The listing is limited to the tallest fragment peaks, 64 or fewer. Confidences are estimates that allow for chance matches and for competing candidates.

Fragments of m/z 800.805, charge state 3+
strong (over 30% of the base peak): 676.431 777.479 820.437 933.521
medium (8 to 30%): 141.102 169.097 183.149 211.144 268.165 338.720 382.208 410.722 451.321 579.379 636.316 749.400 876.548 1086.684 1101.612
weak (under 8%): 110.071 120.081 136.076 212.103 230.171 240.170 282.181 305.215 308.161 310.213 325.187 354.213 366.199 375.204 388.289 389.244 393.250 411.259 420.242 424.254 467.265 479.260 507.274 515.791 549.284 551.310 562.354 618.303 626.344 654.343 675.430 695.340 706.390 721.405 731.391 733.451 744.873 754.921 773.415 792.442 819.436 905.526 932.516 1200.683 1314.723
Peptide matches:
  (tmtpro)-DESLALPAVNPLVTPQK(tmtpro) | 99%
Modified residues: a TMTpro tag on the N-terminus and a TMTpro tag on K17
Molecular formula: C96[13C]14H184N22[15N]4O32
Calculated monoisotopic mass: 2399.3921 Da
Intensity explained: 84%
Bond coverage: 14 of 16
Species: Homo sapiens
Marked peaks: 451.32 y1, 579.38 y2, 676.43 y3, 338.72 y3++, 777.48 y4, 389.24 y4++, 876.55 y5, 1086.68 y7, 420.24 b1, 549.28 b2, 636.32 b3, 749.40 b4, 820.44 b5, 933.52 b6, 1101.61 b8, 1200.68 b9, 1314.72 b10, 562.35 y2-NH3, 618.30 b3-H2O, 731.39 b4-H2O, 721.41 a4, 792.44 a5, 905.53 a6, 141.10 int(PA-CO), 169.10 int(PA), 183.15 int(LP-CO), 211.14 int(LP), 212.10 int(NP), 268.17 int(PAV), 282.18 int(ALP), 310.21 int(PLV), 325.19 int(NPL), 382.21 int(PAVN), 411.26 int(PLVT), 424.25 int(VNPL), 479.26 int(PAVNP), 305.22 intact tag

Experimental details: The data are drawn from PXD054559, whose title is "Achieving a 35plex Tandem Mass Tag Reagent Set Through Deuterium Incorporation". In terms of species, the sample is from Homo sapiens. Sample conditions: material: cells. Digestion protease: trypsin. MS2 fragmentation method: HCD.